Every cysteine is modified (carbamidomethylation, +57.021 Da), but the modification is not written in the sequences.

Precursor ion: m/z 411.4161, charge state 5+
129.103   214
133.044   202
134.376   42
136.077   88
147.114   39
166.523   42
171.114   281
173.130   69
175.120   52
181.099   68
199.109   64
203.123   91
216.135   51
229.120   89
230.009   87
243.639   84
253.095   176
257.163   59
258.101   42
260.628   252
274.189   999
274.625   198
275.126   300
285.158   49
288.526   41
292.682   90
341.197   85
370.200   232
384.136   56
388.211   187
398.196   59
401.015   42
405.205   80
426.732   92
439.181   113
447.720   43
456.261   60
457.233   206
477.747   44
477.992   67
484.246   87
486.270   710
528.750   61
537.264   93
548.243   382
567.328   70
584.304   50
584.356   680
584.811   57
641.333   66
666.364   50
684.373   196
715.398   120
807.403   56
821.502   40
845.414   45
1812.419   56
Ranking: {"KPSKTETNSIDHMPSRPK": "90%"}
Mods: none
Monoisotopic mass: 2052.0422 Da
Precursor mass error: +0.9 ppm
Matched intensity: 20%
Bonds covered: 7 of 17
Source protein: (E3-independent) E2 ubiquitin-conjugating enzyme (LOC113508721, A0A7E5X590)
Protein's organism: Trichoplusia ni
Measured neutral mass: 2052.044 Da
Explained peaks:
- 584.356: y5
- 129.103: y1-H2O
- 715.398: y6
- 426.732: y7(2+)
- 292.682: y5(2+)
- 484.246: y8(2+)
- 567.328: y5-NH3
- 641.333: y11(2+)
- 584.811: y10(2+) M+1
- 584.304: y10(2+)
- 147.114: y1

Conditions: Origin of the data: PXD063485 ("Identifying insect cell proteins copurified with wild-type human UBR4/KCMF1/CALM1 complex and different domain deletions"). Sample: Trichoplusia ni. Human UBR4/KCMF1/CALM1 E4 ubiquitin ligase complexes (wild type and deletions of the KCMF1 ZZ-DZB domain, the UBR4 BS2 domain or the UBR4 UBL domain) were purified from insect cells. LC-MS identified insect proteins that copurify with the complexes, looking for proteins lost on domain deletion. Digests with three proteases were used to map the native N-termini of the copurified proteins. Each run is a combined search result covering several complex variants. Conditions of this sample: strain: High Five cells; material: purified recombinant human UBR4/KCMF1/CALM1 complex with copurified insect proteins; extract: HisTrap affinity and size-exclusion purification. The proteins had been digested by trypsin. Peptides were fragmented with HCD and the spectra were recorded on Orbitrap Exploris 480.